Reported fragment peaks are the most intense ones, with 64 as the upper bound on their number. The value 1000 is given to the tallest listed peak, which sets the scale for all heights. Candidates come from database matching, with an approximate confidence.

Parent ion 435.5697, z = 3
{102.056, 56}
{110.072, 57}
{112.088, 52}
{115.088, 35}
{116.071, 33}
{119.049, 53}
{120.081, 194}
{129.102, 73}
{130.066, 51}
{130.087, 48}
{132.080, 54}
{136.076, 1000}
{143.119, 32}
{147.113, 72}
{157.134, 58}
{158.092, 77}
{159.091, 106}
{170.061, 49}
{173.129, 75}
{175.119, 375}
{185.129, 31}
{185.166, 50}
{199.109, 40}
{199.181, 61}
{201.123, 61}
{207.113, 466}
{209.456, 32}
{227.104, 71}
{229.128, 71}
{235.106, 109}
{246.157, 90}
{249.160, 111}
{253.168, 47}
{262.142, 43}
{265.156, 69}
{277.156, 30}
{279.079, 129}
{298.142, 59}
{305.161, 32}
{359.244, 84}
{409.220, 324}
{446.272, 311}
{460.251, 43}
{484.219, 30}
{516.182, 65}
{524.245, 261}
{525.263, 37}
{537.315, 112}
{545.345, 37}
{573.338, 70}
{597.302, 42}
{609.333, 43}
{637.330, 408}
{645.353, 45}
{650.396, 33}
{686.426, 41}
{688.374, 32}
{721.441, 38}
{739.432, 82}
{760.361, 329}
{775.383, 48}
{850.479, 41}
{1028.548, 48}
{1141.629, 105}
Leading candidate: YLRPDDVSLAR, near certain, 99%
Formula: C57H93N17O18
Calculated mass: 1303.6884 Da
Intensity explained: 41%
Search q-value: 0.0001
Protein match: Importin 4 (Predicted), isoform CRA_b (Ipo4, A6KH24)
Position in protein: 190-200
Precursor neutral mass: 1303.687 Da
Order not fixed by the main ion series: R3-P4
Assignments: {"175.119": "y1+", "246.157": "y2+", "359.244": "y3+", "446.272": "y4+", "545.345": "y5+", "775.383": "y7+", "1028.548": "y9+", "1141.629": "y10+", "277.156": "b2+", "760.361": "b6+", "158.092": "y1-NH3+", "229.128": "y2-NH3+", "249.160": "a2+", "484.219": "internal RPDD", "112.088": "immonium R-NH3", "136.076": "immonium Y"}

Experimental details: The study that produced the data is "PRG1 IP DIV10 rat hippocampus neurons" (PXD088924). Taxon: Rattus norvegicus. Proteolytic enzyme: trypsin. Data were collected on Q Exactive HF-X. The software merged each recognised isotope cluster into one peak at charge 1.